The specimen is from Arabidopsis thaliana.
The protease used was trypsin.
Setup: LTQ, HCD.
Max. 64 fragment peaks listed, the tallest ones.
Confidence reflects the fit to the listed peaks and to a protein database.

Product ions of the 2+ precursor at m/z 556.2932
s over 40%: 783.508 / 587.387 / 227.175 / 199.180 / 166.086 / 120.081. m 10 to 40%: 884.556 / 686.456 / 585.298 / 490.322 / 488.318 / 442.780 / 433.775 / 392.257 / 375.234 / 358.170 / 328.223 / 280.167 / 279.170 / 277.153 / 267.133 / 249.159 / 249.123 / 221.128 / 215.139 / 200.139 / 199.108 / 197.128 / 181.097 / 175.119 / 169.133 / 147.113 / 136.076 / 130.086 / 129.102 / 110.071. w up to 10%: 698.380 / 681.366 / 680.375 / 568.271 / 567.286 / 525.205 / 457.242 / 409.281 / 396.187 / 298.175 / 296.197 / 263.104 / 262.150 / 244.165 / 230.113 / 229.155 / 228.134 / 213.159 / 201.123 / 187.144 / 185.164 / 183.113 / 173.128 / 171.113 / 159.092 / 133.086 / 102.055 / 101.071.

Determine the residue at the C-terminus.
F = phenylalanine.

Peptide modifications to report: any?
Modifications to report: none.

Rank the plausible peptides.
QVTQQIFTF 0.99

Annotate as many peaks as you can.
101.071 a1, 120.081 Imm-F, 166.086 y1, 200.139 a2, 228.134 b2, 249.123 y2-H2O, 267.133 y2, 358.170 TQQ internal, 396.187 y3-H2O, 457.242 b4, 567.286 b5-H2O, 568.271 b5-NH3, 585.298 b5, 680.375 b6-H2O, 698.380 b6

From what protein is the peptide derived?
Uncharacterized protein (At1g23170, A0A654EDW3), residues 436 to 444 (shared; other genes: 4).